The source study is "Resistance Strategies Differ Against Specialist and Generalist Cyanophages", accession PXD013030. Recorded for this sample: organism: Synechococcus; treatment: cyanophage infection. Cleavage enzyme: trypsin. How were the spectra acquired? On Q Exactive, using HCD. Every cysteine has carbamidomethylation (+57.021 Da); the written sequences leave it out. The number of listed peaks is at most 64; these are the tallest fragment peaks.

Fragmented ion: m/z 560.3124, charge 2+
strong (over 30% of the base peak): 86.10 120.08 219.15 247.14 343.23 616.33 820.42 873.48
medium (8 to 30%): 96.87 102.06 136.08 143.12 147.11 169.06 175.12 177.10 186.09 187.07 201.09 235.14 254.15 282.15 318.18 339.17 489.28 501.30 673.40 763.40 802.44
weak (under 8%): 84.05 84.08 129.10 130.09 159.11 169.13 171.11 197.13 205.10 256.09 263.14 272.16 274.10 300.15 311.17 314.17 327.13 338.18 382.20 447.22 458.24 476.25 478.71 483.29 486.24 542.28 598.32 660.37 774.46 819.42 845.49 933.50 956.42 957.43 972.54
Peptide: FVAELATVNR
Probability correct: 99%
Modifications: none; Elemental formula: C50H82N14O15; Mass error: +1.6 ppm; Share of listed intensity explained: 50%; Bond coverage: 5 of 9; Precursor neutral mass: 1118.610 Da; Order not shown by the fragments: F1-V2, L5-A6, T7-N9
Assigned peaks: [(84.05, "immonium E-H2O"), (86.10, "immonium L/I"), (102.06, "immonium E"), (120.08, "immonium F"), (143.12, "int VA-CO"), (171.11, "int VA"), (175.12, "y1"), (201.09, "int AE"), (219.15, "a2"), (247.14, "b2"), (254.15, "int ATV-H2O"), (272.16, "int ATV"), (314.17, "int AEL"), (318.18, "b3"), (447.22, "b4"), (489.28, "y4"), (673.40, "y6"), (802.44, "y7"), (873.48, "y8")]
Another precursor seems to contribute: EGLGFDGTPVK [z=2] - y1 147.11, b2 187.07, b3 300.15, y3 343.23, y5 501.30, y6 616.33, y7 763.40, y8 820.42, y9 933.50